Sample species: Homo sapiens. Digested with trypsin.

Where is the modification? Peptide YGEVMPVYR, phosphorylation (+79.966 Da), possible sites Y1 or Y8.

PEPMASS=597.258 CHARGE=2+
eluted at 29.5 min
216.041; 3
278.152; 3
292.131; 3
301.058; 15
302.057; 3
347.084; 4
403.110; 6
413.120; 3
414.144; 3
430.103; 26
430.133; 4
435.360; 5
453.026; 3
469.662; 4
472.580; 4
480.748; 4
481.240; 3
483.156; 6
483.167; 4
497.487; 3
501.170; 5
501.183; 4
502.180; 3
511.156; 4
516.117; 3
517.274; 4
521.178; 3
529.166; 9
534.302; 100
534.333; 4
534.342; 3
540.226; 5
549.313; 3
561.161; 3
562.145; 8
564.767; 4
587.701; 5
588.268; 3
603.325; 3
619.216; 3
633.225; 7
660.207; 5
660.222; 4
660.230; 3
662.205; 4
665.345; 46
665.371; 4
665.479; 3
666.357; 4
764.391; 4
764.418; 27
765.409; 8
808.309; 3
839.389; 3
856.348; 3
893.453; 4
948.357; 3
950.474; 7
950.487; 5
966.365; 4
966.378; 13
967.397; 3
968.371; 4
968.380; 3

The assignment to Y1 agrees with y4 at 534.302, y5 at 665.345 and y6 at 764.418, while the assignment to Y8 does not. The site is Y1, and the peptide is written Y[+79.9663]GEVMPVYR.

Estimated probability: 99%
Ions assigned: 216.041 = a1 | 301.058 = b2 | 430.103 = b3 | 501.170 = a4 | 511.156 = b4-H2O | 517.274 = y4-NH3 | 529.166 = b4 | 534.302 = y4 | 660.207 = b5 | 665.345 = y5 | 764.418 = y6 | 893.453 = y7 | 950.474 = y8